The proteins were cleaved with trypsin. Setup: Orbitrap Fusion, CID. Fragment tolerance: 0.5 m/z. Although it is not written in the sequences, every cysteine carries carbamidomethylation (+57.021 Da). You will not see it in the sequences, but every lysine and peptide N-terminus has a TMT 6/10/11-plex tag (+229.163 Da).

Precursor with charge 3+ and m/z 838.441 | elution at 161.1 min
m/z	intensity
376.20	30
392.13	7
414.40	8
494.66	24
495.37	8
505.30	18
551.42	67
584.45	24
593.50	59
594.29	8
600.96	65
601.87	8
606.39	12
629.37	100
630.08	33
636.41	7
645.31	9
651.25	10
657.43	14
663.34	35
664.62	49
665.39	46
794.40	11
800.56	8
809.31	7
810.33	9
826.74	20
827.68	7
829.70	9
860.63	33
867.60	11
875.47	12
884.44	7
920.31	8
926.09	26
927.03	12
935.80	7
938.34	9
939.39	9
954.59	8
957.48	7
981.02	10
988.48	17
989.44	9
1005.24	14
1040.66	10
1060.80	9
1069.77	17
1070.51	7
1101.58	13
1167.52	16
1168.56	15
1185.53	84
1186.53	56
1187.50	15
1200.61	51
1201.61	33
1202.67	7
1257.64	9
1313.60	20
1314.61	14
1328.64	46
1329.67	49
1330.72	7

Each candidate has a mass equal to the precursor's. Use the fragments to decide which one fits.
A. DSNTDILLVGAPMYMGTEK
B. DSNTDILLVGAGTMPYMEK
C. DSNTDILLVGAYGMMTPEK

It is A, DSNTDILLVGAPMYMGTEK.

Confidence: very high
Fragment ions: 376.20 is y1+ | 505.30 is y2+ | 551.42 is b8++ | 593.50 is y8++ | 600.96 is b9++ | 606.39 is y3+ | 645.31 is y4-H2O+ | 657.43 is y10++ | 663.34 is y4+ | 664.62 is b11++ | 794.40 is y5+ | 860.63 is b14++ | 867.60 is y14-H2O++ | 875.47 is b6+ | 926.09 is b15++ | 954.59 is b16++ | 957.48 is y6+ | 988.48 is b7+ | 989.44 is b7+ iso1 | 1005.24 is b17++ | 1069.77 is b18++ | 1070.51 is y7-H2O+ | 1101.58 is b8+ | 1167.52 is y8-H2O+ | 1185.53 is y8+ | 1186.53 is y8+ iso1 | 1200.61 is b9+ | 1201.61 is b9+ iso1 | 1257.64 is b10+ | 1313.60 is y10+ | 1314.61 is y10+ iso1 | 1328.64 is b11+